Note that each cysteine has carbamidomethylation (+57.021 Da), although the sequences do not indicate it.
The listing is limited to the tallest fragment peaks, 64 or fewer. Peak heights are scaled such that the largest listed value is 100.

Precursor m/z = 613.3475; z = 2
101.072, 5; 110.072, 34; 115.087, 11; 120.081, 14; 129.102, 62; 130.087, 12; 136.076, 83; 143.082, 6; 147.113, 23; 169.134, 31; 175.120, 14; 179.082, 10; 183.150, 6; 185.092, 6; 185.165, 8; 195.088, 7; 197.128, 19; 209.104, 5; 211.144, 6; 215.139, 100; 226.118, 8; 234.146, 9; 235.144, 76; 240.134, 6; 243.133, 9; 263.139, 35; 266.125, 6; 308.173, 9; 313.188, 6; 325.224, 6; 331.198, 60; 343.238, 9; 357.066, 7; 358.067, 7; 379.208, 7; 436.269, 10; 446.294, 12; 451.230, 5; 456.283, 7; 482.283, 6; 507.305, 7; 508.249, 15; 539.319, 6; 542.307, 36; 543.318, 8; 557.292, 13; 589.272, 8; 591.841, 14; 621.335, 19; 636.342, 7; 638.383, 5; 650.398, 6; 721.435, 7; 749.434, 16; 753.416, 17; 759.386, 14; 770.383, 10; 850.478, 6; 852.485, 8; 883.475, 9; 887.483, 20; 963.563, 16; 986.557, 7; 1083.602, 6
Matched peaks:
147.11 y(1) +K
234.15 y(2) +S
331.20 y(3) +P
759.39 y(7)
887.48 y(8) +K
986.56 y(9) +V
1083.60 y(10) +P
542.31 y(10)²⁺
143.08 b(1) +[+43.0058]-V
240.13 b(2) +P
129.10 y(1)-H2O
130.09 y(1)-NH3
313.19 y(3)-H2O
115.09 a(1)
325.22 internal-PVK
539.32 internal-PVKDV
Best match: [+43.0058]-VPVKDVVDPSK, probability 90%
Molecular formula: C54H92N14O18 | Monoisotopic mass: 1224.6714 Da | Backbone bonds with an ion: 7 of 10 | Species: Homo sapiens | Observed mass: 1224.680 Da

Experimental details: This sample is of Homo sapiens origin. Experimental condition: material: liver tissue; method: LC-MS/MS, Q Exactive HF. Protease for the digest: trypsin. Tandem mass spectra were obtained by HCD.